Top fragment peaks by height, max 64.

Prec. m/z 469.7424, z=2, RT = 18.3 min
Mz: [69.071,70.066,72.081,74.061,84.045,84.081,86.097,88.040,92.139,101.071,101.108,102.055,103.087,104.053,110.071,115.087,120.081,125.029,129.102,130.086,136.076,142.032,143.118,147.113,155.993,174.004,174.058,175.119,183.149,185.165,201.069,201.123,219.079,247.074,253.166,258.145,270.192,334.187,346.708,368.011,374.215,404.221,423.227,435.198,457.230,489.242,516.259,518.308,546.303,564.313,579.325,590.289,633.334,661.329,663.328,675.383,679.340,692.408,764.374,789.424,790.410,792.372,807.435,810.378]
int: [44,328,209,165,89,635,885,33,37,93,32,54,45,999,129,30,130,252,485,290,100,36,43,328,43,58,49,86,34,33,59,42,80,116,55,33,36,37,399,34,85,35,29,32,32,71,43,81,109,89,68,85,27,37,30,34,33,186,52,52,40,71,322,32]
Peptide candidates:
1. MDIRFEK (99%)
Molecular formula: C41H67N11O12S | Theoretical neutral mass: 937.4691 Da | Error: +1.2 ppm | Matched intensity: 68% | Backbone bonds with an ion: 6 of 6 | Observed mass: 937.470 Da | Stretches of unproven order: none
Fragment ions:
- 147.113: y1
- 423.227: y3
- 579.325: y4
- 692.408: y5
- 346.708: y5++
- 807.435: y6
- 404.221: y6++
- 247.074: b2
- 516.259: b4
- 663.328: b5
- 792.372: b6
- 129.102: y1-H2O
- 130.086: y1-NH3
- 258.145: y2-H2O
- 675.383: y5-NH3
- 789.424: y6-H2O
- 790.410: y6-NH3
- 219.079: a2
- 764.374: a6
- 270.192: int(IR)
- 546.303: int(IRFE)
- 84.045: imm(E-H2O)
- 84.081: imm(K-NH3)
- 86.097: imm(L/I)
- 88.040: imm(D)
- 101.108: imm(K)
- 102.055: imm(E)
- 104.053: imm(M)
- 120.081: imm(F)

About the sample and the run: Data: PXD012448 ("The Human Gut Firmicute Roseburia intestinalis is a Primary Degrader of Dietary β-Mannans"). The sample derives from Roseburia intestinalis L1-82. Sample details: strain: L1-82; genome: PRJNA30005; medium: YCFA with 0.5% glucose; time: mid-exponential phase. Proteolytic enzyme: trypsin. Setup: Q Exactive, HCD.